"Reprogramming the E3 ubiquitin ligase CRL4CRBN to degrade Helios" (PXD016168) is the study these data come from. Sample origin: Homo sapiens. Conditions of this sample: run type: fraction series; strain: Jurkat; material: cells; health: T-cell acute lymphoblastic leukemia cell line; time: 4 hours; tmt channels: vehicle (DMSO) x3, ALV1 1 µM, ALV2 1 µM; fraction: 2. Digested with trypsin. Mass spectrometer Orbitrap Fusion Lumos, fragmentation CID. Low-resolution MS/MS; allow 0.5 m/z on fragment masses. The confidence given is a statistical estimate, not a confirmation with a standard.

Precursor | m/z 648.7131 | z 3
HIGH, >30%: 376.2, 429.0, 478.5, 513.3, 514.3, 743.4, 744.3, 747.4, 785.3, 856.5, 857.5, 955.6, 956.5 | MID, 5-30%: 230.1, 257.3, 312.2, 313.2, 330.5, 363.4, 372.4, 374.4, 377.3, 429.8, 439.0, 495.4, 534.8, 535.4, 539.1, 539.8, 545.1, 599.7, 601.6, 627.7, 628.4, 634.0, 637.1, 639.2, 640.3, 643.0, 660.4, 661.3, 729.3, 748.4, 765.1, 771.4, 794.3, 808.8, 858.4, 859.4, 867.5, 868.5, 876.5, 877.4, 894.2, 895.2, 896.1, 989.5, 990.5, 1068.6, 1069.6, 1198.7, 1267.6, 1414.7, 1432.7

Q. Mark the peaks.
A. 376.2 = y1, 660.4 = y3, 747.4 = y4, 374.4 = y4^2, 876.5 = y5, 989.5 = y6, 495.4 = y6^2, 545.1 = y7^2, 601.6 = y8^2, 765.1 = y11^2, 808.8 = y12^2, 743.4 = b5, 372.4 = b5^2, 856.5 = b6, 429.0 = b6^2, 955.6 = b7, 478.5 = b7^2, 1068.6 = b8, 534.8 = b8^2, 599.7 = b9^2, 785.3 = b12^2, 729.3 = y4-H2O, 634.0 = b10-H2O^2, 257.3 = y2^2 or b3^2, 513.3 = y2 or b3, 377.3 = y1+i, 748.4 = y4+i

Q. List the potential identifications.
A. (tmt)-VSPTEIVLESFHK(tmt) [firm]

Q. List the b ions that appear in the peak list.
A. b5, b6, b7, b8, b9 and b12.